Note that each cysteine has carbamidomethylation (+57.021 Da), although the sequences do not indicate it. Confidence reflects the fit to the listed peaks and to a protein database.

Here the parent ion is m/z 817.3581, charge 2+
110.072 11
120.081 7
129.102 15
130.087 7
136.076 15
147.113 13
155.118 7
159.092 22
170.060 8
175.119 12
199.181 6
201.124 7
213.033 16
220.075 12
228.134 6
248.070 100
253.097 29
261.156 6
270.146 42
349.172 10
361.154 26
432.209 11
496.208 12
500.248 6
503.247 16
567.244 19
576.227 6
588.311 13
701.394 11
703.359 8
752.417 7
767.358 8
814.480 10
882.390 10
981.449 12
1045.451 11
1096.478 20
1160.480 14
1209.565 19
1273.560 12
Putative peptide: SCILDYDTVAM(ox)SDK (prob. 99%)
Error: +0.3 ppm | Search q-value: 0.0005 | Neutral mass: 1632.702 Da | Peptide ends: one end was not made by the enzyme | Order not shown by the fragments: S1-C2, T8-V9, S12-D13
Fragment assignments:
110.072 11 ?
120.081 7 ?
129.102 15 y1-H2O
130.087 7 y1-NH3
136.076 15 Imm-Y
147.113 13 y1
155.118 7 ?
159.092 22 ?
170.060 8 ?
175.119 12 ?
199.181 6 ?
201.124 7 TV internal
213.033 16 ?
220.075 12 a2
228.134 6 ?
248.070 100 b2
253.097 29 ?
261.156 6 ?
270.146 42 ?
349.172 10 y3
361.154 26 b3
432.209 11 y4-CH4SO
496.208 12 y4
500.248 6 ?
503.247 16 y5-CH4SO
567.244 19 y5
576.227 6 ?
588.311 13 ?
701.394 11 ?
703.359 8 y7-CH4SO
752.417 7 ?
767.358 8 y7
814.480 10 ?
882.390 10 y8
981.449 12 y9-CH4SO
1045.451 11 y9
1096.478 20 y10-CH4SO
1160.480 14 y10
1209.565 19 y11-CH4SO
1273.560 12 y11

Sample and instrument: The study covers Spodoptera frugiperda and Trichoplusia ni. Experimental condition: strain: Sf21; material: cells; extract: tryptic peptides, high pH reversed-phase prefractionated; method: MaxQuant Andromeda peak list, HCD FTMS. The proteins were cleaved with trypsin. Processing: isotope clusters collapsed and converted to charge 1; other peaks left as measured.